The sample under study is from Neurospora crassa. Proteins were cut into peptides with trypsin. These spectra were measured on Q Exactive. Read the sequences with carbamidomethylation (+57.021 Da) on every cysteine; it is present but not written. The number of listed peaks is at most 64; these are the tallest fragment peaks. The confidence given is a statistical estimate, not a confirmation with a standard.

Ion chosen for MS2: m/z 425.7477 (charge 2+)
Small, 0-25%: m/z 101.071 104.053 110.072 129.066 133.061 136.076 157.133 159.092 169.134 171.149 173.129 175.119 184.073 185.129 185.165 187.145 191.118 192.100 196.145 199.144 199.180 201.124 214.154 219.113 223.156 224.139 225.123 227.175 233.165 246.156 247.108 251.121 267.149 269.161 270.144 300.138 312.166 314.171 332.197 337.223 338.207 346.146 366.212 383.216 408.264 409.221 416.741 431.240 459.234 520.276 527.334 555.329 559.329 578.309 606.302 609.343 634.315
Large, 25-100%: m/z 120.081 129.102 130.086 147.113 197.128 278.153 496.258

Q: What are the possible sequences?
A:
#1 QLLAFMK | 98%

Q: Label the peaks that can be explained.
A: {"immonium F": 120.081, "y1": 147.113, "y1-17": 130.086, "y1-18": 129.102, "y4": 496.258, "y2": 278.153, "b4-18": 408.264, "immonium M": 104.053, "b5-18": 555.329, "b2-18": 224.139, "y5": 609.343, "a2": 214.154, "int AF": 219.113, "int LAF": 332.197, "b3-18": 337.223, "b3-17": 338.207, "int LA": 185.129, "int AF-28": 191.118, "a1": 101.071, "int LL-28": 199.180, "b2-17": 225.123, "precursor-18^2+": 416.741, "int LA-28": 157.133, "int LL": 227.175}